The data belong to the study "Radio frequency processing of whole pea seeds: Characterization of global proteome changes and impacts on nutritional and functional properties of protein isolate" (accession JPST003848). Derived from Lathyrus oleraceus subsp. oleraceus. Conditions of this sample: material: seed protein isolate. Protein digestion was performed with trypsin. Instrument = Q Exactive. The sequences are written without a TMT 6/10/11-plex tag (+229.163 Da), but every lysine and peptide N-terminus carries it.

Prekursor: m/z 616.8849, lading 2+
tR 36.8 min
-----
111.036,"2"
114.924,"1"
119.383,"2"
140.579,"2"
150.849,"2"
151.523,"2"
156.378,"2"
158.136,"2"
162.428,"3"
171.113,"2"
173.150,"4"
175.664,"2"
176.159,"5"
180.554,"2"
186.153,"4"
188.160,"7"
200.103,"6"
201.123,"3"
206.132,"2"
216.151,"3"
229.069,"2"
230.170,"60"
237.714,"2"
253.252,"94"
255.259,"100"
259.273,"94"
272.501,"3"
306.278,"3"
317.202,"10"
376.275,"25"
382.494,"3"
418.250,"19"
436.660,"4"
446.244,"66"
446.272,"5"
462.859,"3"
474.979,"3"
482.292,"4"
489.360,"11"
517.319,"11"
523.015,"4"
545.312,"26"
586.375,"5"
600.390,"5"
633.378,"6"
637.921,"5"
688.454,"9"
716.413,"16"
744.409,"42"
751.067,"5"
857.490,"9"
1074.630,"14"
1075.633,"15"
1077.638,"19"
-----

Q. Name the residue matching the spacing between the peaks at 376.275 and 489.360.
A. The distance between the peaks is 113.085, which fits the residue mass of leucine or isoleucine (L/I), 113.084.

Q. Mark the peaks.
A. 376.275 y1 +K; 489.360 y2 +I; 688.454 y4 +AQ; 317.202 b1 +S; 446.244 b2 +E; 545.312 b3 +V; 744.409 b5 +AQ; 857.490 b6 +I; 600.390 y3-NH3; 418.250 a2; 517.319 a3; 716.413 a5; 230.170 tag ion

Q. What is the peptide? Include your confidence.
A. SEVAQIK
Match confidence: 90%

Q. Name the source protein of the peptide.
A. Cupin type-1 domain-containing protein (KIW84_061704, A0A9D4W4Y0, Pisum sativum), residues 552 to 558.

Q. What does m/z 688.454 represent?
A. Peak m/z 688.454 -> y4: the last 4 residues (AQIK), charge 1+.